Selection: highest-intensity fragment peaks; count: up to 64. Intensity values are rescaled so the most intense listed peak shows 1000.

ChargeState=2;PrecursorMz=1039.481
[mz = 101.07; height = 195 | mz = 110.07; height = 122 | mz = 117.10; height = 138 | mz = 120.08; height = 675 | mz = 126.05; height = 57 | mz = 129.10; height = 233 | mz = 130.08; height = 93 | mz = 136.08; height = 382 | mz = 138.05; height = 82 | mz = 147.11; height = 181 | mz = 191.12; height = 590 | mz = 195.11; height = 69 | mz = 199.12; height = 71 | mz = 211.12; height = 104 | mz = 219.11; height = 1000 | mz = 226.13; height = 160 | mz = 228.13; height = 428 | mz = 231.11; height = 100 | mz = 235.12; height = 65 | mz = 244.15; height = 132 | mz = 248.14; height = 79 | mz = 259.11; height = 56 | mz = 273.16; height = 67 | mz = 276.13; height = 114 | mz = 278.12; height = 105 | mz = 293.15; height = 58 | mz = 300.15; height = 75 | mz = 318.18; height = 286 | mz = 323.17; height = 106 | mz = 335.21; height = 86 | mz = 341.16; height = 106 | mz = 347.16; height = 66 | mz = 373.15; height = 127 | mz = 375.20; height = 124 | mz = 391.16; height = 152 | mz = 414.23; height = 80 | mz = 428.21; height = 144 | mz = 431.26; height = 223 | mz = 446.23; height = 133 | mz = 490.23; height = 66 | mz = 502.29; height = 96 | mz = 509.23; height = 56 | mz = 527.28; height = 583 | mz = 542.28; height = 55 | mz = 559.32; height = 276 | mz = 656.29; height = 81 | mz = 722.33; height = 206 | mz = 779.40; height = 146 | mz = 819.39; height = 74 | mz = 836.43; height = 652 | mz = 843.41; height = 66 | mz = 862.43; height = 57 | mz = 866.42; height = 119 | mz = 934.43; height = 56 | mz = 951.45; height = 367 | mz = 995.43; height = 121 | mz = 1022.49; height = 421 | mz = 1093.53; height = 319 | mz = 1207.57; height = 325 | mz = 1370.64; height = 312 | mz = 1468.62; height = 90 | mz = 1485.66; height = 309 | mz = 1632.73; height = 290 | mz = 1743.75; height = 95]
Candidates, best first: {"AFVQFDYNAADGGYGANGIK": "99%"}
PTMs: none
Monoisotopic mass: 2076.9541 Da
Intensity explained: 61%
Backbone bonds with an ion: 12 of 19
From protein: Major outer membrane protein (porA, P80672)
Position in protein: 82-101
Species: Campylobacter jejuni
Observed mass: 2076.947 Da
Matched peaks:
* 101.07 = Q immonium
* 120.08 = F immonium
* 136.08 = Y immonium
* 191.12 = a2
* 219.11 = b2
* 228.13 = internal VQ
* 318.18 = b3
* 391.16 = internal QFD
* 414.23 = y4-NH3
* 490.23 = internal VQFD
* 559.32 = y6
* 779.40 = y8
* 819.39 = y9-NH3
* 836.43 = y9
* 934.43 = y10-NH3
* 951.45 = y10
* 1022.49 = y11
* 1093.53 = y12
* 1207.57 = y13
* 1370.64 = y14
* 1485.66 = y15
* 1632.73 = y16
* 1743.75 = b17-H2O

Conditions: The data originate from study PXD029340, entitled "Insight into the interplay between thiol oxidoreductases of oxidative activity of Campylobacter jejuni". The sample under study is from Campylobacter jejuni subsp. jejuni 81116. Conditions of this sample: strain: 81116; genome: CP000814; material: cells; extract: periplasmic proteins (osmotic shock, TCA precipitation); medium: BHI with 5% fetal bovine serum; time: 16-18 h; setting: microaerobic, 37 °C. Peptides were generated by digestion with trypsin. The spectra were recorded on Q Exactive.